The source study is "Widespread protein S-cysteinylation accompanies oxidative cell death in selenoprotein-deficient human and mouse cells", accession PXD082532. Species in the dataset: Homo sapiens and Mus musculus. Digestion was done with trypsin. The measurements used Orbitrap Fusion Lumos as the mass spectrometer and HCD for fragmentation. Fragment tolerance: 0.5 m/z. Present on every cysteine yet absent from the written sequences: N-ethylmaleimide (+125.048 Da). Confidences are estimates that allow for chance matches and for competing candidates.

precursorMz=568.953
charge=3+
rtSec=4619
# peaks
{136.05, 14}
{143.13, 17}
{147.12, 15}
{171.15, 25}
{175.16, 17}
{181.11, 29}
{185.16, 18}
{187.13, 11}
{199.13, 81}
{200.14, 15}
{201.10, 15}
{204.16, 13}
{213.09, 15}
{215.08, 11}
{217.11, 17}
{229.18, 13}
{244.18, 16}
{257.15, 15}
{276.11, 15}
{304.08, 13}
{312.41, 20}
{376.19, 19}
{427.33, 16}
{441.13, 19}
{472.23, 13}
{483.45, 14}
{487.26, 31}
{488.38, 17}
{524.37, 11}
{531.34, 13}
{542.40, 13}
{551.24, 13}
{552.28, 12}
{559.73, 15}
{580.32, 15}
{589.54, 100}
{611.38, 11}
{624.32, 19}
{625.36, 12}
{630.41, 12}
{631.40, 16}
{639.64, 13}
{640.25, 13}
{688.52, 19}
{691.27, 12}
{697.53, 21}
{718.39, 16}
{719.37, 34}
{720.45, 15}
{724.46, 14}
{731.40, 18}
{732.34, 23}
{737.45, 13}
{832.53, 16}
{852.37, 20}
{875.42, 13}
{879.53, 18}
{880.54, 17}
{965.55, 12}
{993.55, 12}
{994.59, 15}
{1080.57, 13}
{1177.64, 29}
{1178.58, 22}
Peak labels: y1 at 147.12, y2 at 204.16, y5 at 487.26, y5²⁺ at 244.18, y6 at 624.32, y7 at 737.45, y8 at 852.37, y9 at 965.55, y9²⁺ at 483.45, y10 at 1080.57, y11 at 1177.64, y11²⁺ at 589.54, y13²⁺ at 697.53, b2 at 199.13, y2-NH3 at 187.13, y7-H2O at 719.37, b2-H2O at 181.11, a2 at 171.15, y7-H2O iso1 at 720.45, y11 iso1 at 1178.58
Assignment: [Acetyl]-VGIDTPDIDIHGPEGK
Conf.: 0.85
Other candidates: none in contention
Modified residues: acetylation on the N-terminus | Theoretical neutral mass: 1703.8366 Da | Share of listed intensity explained: 45% | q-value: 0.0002 | Protein match: Neuroblast differentiation-associated protein AHNAK (AHNAK, Q09666) | Position in protein: 4560-4575 | Protein's organism: Homo sapiens | Precursor neutral mass: 1703.837 Da